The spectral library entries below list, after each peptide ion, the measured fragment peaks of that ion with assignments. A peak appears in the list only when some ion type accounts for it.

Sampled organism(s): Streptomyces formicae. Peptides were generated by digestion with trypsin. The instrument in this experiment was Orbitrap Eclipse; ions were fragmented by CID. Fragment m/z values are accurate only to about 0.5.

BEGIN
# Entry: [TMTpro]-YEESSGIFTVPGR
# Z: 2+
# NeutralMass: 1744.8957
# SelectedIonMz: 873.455
mass;Abundance;ion
312.18;0.39;y3-NH3
329.15;1.00;y3
440.25;0.38;a1
468.22;0.78;b1
529.33;0.46;y5
569.36;0.25;a2
597.44;0.76;b2
676.38;0.63;y6
677.35;0.26;y6+i
726.23;0.37;b3
813.39;0.72;b4
814.42;0.21;b4+i
846.43;0.26;y8
933.53;0.41;y9
957.40;0.42;b6
1020.56;0.78;y10
1070.53;0.67;b7
1149.61;0.46;y11
1217.53;0.23;b8
1278.67;0.68;y12
1318.64;0.22;b9
1399.78;0.26;b10-H2O
1417.72;0.31;b10
1514.74;0.26;b11
END
Conf.: confident

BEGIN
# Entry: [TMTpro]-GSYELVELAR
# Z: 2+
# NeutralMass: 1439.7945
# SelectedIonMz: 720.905
mass;Abundance;ion
359.25;0.37;y3
449.23;0.11;b2
488.23;0.08;y4
587.44;0.08;y5
612.37;0.12;b3
700.48;0.47;y6
711.97;0.59;precursor-H2O²⁺
741.37;0.57;b4
829.51;0.08;y7
854.48;0.50;b5
855.41;0.10;b5+i
953.56;0.47;b6
992.53;0.20;y8
1082.57;1.00;b7
1083.55;0.09;b7+i
1195.69;0.29;b8
1266.72;0.47;b9
1267.68;0.09;b9+i
END
Conf.: confident

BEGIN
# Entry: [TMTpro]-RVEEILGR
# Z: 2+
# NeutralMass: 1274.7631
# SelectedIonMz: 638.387
mass;Abundance;ion
458.30;0.23;y4
461.27;0.05;b1
560.36;0.23;b2
587.37;0.10;y5
629.87;1.00;precursor-H2O²⁺
689.46;0.13;b3
815.53;0.09;y7
818.45;0.18;b4
1044.54;0.04;b6
1101.64;0.16;b7
1102.62;0.05;b7+i
END
Conf.: confident

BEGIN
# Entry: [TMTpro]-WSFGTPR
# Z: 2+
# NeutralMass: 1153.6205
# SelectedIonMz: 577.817
mass;Abundance;ion
175.12;0.02;y1
255.09;0.06;y2-NH3
272.16;0.02;y2
463.20;0.04;a1
491.32;0.11;b1
550.22;0.07;a2
568.87;1.00;precursor-H2O²⁺
664.35;0.09;y6
725.42;0.03;b3
782.43;0.03;b4
865.40;0.03;b5-H2O
883.49;0.19;b5
980.50;0.03;b6
END
Conf.: fairly confident

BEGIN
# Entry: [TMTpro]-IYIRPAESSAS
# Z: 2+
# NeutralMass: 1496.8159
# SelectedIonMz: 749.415
mass;Abundance;ion
390.32;0.10;a1
418.26;0.35;b1
574.31;0.33;b7²⁺
581.34;0.12;b2
617.87;0.10;b8²⁺
648.29;0.10;y7
661.45;0.25;b9²⁺
694.42;0.15;b3
696.90;0.89;b10²⁺
740.48;1.00;precursor-H2O²⁺
804.43;0.08;y8
833.48;0.20;b4-NH3
850.53;0.23;b4
917.53;0.12;y9
1080.51;0.71;y10
1081.42;0.10;y10+i
1234.69;0.08;b8
END
Conf.: confident